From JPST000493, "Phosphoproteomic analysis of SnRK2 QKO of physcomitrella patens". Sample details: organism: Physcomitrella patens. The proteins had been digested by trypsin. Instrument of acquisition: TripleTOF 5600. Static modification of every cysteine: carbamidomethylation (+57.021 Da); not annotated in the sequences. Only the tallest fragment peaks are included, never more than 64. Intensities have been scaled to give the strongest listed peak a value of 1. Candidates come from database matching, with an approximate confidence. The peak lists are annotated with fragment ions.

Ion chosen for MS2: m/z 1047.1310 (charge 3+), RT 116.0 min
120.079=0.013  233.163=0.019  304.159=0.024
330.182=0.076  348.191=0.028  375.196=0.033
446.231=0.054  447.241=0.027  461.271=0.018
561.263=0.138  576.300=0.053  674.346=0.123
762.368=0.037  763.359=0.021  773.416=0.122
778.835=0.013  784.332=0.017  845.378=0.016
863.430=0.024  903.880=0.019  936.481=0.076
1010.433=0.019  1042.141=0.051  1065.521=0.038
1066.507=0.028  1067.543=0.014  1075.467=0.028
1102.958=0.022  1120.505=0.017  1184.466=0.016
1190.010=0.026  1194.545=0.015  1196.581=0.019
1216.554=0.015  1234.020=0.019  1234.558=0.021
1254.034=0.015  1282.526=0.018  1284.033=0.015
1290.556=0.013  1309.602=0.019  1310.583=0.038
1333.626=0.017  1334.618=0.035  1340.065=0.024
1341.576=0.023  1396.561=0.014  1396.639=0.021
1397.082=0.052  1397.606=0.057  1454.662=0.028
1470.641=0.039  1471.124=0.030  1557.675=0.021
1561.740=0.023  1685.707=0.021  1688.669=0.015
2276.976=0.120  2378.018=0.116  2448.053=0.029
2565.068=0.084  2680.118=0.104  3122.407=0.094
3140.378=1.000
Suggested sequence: not identified